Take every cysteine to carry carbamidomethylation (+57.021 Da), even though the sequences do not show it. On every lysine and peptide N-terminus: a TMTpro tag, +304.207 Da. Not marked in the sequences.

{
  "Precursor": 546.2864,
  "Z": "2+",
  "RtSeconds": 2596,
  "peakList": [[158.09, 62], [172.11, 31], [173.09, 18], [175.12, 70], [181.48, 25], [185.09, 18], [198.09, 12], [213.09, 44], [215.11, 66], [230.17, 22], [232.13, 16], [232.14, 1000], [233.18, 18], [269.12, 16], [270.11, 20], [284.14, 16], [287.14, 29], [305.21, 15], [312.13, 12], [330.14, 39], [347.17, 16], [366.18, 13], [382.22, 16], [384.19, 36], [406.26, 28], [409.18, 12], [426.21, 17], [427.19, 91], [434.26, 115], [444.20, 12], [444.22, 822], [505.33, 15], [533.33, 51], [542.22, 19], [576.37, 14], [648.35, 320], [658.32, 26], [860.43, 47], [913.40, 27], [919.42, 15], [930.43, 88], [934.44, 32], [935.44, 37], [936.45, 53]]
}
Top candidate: EVDPDGR [secure, 99%]
Modifications: only the fixed ones; Formula: C39[13C]7H75N11[15N]2O17; Calculated monoisotopic mass: 1090.5579 Da; Explained intensity: 84%; Precursor neutral mass: 1090.558 Da
Fragment ions:
158.09	y(1)-NH3
175.12	y(1)
185.09	int DP-CO
213.09	int DP
215.11	y(2)-NH3
232.14	y(2)
270.11	int PDG
305.21	intact tag
330.14	y(3)-NH3
347.17	y(3)
406.26	a(1)
426.21	y(4)-H2O
427.19	y(4)-NH3
434.26	b(1)
444.22	y(4)
505.33	a(2)
533.33	b(2)
542.22	y(5)-NH3
648.35	b(3)
658.32	y(6)
860.43	b(5)

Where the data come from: Organisms in this study: Homo sapiens and Mus musculus. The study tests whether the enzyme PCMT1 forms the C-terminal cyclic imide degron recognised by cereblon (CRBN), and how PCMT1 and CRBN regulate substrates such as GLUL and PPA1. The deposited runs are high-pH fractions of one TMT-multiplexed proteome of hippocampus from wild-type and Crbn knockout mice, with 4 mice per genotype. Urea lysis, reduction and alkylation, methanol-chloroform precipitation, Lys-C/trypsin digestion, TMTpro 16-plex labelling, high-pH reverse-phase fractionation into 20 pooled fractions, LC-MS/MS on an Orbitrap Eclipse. Enzyme used for proteolysis: trypsin. Recorded with HCD fragmentation (instrument: Orbitrap Eclipse).